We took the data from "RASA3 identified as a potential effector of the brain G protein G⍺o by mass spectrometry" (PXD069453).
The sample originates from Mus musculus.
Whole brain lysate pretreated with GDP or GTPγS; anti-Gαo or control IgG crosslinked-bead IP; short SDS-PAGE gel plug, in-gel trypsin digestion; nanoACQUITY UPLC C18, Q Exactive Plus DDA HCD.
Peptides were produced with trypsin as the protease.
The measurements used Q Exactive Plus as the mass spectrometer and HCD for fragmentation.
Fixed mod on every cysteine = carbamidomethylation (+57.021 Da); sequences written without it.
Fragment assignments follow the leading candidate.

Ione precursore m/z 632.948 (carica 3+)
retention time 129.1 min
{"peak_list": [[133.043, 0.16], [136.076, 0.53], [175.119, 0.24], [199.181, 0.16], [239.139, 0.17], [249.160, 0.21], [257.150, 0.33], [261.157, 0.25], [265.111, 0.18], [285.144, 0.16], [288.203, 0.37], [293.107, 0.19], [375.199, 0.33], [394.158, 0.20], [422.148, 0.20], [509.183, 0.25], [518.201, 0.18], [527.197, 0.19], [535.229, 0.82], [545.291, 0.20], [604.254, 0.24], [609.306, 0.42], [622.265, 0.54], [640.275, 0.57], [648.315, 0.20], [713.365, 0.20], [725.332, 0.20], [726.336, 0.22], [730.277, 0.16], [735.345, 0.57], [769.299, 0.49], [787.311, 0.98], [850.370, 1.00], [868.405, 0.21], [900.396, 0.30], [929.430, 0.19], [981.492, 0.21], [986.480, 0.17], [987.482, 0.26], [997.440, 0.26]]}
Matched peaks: immonium C(cam) (133.043), y2 (261.157), b2-H2O (293.107), y3 (375.199), b6++ (394.158), b3-H2O (422.148), b4-H2O (509.183), y4-NH3 (518.201), b4 (527.197), y4 (535.229), b5-H2O (622.265), b5 (640.275), y5 (648.315), y6 (735.345), b6-H2O (769.299), b6 (787.311), y7 (850.370), b7 (900.396), y8 (997.440)
What it could be:
1. (+42.01)-MHESLM(+15.99)LFDSICNNK (strong)
Modified residues: acetylation on the N-terminus and oxidation on M6
Theoretical neutral mass: 1895.8216 Da
Intensity explained: 60%
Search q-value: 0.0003
From protein: Guanine nucleotide-binding protein G(o) subunit alpha (Gnao1, P18872)